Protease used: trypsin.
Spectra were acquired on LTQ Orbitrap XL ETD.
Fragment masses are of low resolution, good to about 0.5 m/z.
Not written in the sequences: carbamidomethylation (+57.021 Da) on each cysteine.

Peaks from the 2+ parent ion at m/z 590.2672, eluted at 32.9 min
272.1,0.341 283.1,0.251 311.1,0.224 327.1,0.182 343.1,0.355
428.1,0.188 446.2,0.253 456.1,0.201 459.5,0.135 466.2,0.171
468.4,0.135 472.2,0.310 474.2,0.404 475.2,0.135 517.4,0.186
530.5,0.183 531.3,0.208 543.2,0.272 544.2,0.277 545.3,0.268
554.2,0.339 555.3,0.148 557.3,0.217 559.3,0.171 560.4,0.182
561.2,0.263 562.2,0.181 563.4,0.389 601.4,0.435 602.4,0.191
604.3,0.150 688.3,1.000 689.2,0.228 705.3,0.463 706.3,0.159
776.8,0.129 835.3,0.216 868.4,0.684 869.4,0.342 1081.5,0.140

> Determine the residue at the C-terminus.
R (arginine).

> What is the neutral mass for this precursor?
Result 1178.520 Da; calc: (m/z − 1.00728) × 2.

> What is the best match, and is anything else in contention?
* ENTFSEEAPR (secure, 99%)

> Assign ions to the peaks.
y2 272.1, b3-H2O 327.1, y3 343.1, y4 472.2, b4-H2O 474.2, b5-H2O 561.2, y5 601.4, y5+i 602.4, y6 688.3, y6+i 689.2, y7 835.3

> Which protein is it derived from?
NTF2 domain-containing protein (TCDM_02323, V5BLZ3), residues 126 to 135.

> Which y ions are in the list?
y2, y3, y4, y5, y6 and y7.

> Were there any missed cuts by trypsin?
None present.